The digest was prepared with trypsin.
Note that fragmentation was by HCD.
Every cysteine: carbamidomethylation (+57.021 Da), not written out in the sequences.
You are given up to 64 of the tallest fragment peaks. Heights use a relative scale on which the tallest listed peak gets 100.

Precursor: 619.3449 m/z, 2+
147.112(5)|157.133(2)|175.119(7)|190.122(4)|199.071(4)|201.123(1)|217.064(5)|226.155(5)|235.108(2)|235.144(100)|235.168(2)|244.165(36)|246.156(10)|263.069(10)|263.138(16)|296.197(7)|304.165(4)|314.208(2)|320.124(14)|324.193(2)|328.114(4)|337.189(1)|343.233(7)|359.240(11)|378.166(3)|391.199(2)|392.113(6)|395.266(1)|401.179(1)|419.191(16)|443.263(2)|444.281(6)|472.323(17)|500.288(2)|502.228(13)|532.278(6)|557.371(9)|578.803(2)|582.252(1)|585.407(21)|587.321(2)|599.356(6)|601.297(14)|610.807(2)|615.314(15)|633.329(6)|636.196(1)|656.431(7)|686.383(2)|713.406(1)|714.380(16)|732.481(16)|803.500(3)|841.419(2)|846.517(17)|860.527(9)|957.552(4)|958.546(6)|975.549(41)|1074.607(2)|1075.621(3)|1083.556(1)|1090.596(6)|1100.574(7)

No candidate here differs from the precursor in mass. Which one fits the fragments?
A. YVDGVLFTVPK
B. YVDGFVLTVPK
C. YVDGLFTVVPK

YVDGFVLTVPK, listed as B. Looking at matched b and y ions, we get 10 for A, 13 for B and 9 for C.

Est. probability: 99%
Annotation: 147.112 (y1) | 201.123 (internal TV) | 226.155 (y2-H2O) | 235.144 (a2) | 244.165 (y2) | 263.138 (b2) | 296.197 (internal VLT-H2O) | 304.165 (internal GFV) | 314.208 (internal VLT) | 320.124 (internal DGF) | 343.233 (y3) | 378.166 (b3) | 419.191 (internal VDGF) | 444.281 (y4) | 557.371 (y5) | 582.252 (b5) | 656.431 (y6) | 803.500 (y7) | 860.527 (y8) | 975.549 (y9) | 1074.607 (y10)